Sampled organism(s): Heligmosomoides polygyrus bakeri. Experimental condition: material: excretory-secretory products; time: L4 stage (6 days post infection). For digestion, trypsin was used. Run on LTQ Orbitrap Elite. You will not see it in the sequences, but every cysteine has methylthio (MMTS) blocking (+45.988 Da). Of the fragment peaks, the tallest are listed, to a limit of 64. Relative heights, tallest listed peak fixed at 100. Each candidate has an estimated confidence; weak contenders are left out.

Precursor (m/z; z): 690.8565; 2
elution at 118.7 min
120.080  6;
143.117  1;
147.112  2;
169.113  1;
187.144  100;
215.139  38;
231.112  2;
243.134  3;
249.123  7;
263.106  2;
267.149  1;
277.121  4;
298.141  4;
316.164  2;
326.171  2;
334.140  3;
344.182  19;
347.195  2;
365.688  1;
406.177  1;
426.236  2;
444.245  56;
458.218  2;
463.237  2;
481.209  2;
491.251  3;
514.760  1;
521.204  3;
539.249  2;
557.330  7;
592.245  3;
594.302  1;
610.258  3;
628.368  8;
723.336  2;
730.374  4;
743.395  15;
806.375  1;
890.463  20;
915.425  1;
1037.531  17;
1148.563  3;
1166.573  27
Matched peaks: y1 at 147.112, y3 at 347.195, y4 at 444.245, y5 at 557.330, y6 at 628.368, y7 at 743.395, y8 at 890.463, y9 at 1037.531, y10 at 1166.573, b2 at 215.139, b3 at 344.182, b4 at 491.251, y4-H2O at 426.236, y10-H2O at 1148.563, b3-H2O at 326.171, b7-H2O at 806.375, a2 at 187.144, int. IE at 243.134, int. EF-CO at 249.123, int. EF at 277.121, int. PAE at 298.141, int. FDA at 334.140, int. FFDA at 481.209, imm F at 120.080
First choice: TIEFFDALPAEK (99%)
Calculated monoisotopic mass: 1379.6973 Da; Error: +0.8 ppm; Share of listed intensity explained: 91%; Bonds covered: 9 of 11; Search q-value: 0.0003; From protein: F-BAR domain-containing protein (HPBE_LOCUS9834, A0A3P7ZEG5); Location: 186-197; Taxon: Heligmosomoides polygyrus; Neutral mass: 1379.698 Da